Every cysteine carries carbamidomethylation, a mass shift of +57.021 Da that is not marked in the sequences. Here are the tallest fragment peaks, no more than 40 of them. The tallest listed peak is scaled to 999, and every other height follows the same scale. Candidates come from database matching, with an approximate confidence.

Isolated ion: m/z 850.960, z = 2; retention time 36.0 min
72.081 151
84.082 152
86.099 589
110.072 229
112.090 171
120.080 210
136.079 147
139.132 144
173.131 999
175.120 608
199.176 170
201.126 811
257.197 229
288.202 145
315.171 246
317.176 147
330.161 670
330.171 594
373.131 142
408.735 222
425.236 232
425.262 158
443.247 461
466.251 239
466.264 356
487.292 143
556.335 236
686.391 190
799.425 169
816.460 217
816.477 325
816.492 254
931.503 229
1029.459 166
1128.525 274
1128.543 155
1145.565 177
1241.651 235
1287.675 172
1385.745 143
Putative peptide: SIELLVDDAELATRR, probability 50%; else SIELIVDDAELATRR, probability 50%
The sequence fits with Ile and with Leu.
Neutral mass: 1699.905 Da
What each peak is, taking the likeliest candidate:
- 173.131: a2
- 201.126: b2
- 330.161: b3
- 175.120: y1
- 86.099: immonium L/I
- 443.247: b4
- 816.477: y7
- 466.251: y8++
- 556.335: b5
- 1241.651: y11-NH3
- 425.236: b4-H2O
- 931.503: y8
- 408.735: y7++
- 686.391: y12++
- 1128.543: y10-NH3
- 72.081: immonium V

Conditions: Sample origin: Streptomyces globisporus. Sample details: material: mycelium; setting: rhizosphere isolate of wild medicinal plants; medium: ISP-4 broth; time: 3 days growth; extract: intracellular proteins, tryptic digest. Enzyme: trypsin. Instrument for these spectra: TripleTOF 5600.